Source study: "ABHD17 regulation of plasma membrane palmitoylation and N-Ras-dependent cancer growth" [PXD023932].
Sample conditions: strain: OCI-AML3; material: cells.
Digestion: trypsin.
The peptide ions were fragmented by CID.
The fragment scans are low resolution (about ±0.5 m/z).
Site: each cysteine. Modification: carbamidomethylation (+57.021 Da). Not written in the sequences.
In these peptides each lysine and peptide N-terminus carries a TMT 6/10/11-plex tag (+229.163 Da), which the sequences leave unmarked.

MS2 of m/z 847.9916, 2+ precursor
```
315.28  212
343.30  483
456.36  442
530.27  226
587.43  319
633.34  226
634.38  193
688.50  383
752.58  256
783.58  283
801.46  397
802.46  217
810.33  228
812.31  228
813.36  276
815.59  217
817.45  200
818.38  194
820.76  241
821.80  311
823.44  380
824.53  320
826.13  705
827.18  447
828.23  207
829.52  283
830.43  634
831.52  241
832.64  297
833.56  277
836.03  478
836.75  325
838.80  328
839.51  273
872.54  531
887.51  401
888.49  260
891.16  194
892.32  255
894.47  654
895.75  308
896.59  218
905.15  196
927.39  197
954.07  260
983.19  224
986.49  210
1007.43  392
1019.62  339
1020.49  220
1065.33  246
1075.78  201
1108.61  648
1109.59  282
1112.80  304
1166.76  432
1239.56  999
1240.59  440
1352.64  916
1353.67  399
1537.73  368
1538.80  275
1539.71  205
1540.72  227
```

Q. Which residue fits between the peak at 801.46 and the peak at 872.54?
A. Taking the difference yields 71.08, in agreement with alanine (A), residue mass 71.04.

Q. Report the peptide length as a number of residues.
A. Its length is 13 residues.

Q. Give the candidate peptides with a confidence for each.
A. LIMTLAFTTLGER
Reliability: 0.99

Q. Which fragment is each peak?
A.
y(7): 823.44
y(8): 894.47
y(9): 1007.43
y(10): 1108.61
y(11): 1239.56
y(12): 1352.64
b(1): 343.30
b(2): 456.36
b(3): 587.43
b(4): 688.50
b(5): 801.46
b(6): 872.54
b(7): 1019.62
b(5)-H2O: 783.58
a(1): 315.28
precursor-H2O^2: 838.80
b(5)+i: 802.46
b(7)+i: 1020.49
y(10)+i: 1109.59
y(11)+i: 1240.59
y(12)+i: 1353.67

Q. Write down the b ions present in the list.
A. b1, b2, b3, b4, b5, b6 and b7.

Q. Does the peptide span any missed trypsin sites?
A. No.